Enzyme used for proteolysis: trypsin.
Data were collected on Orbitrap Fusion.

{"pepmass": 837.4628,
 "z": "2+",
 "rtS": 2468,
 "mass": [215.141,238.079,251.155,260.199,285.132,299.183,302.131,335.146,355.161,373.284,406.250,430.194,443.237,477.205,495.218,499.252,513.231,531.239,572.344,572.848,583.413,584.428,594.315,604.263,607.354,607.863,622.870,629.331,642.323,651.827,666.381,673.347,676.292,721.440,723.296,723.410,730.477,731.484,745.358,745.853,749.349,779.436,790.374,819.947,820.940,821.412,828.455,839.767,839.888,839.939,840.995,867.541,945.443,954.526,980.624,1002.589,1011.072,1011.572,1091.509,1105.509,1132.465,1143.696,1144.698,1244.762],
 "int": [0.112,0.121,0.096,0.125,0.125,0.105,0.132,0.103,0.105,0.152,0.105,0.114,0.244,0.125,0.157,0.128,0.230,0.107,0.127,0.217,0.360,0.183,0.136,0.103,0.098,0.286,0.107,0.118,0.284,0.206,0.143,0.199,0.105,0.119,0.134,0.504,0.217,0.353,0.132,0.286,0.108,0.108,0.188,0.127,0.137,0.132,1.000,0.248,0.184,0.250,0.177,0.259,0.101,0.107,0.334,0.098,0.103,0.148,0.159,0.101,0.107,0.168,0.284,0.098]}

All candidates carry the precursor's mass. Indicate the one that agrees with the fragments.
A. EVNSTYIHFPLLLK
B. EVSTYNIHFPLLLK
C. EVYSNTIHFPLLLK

A

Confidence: 99%
Annotated peaks: 260.20 (y2 +LK) | 373.28 (y3 +L) | 583.41 (y5 +PL) | 730.48 (y6 +F) | 867.54 (y7 +H) | 980.62 (y8 +I) | 1143.70 (y9 +Y) | 572.34 (y9 2+) | 1244.76 (y10 +T) | 622.87 (y10 2+) | 666.38 (y11 2+ +S) | 723.41 (y12 2+ +N) | 430.19 (b4) | 531.24 (b5 +T) | 1091.51 (b9) | 513.23 (b5-H2O) | 676.29 (b6-H2O) | 790.37 (b7-NH3) | 642.32 (b11-H2O 2+) | 828.46 (prec-H2O 2+) | 285.13 (int(HF))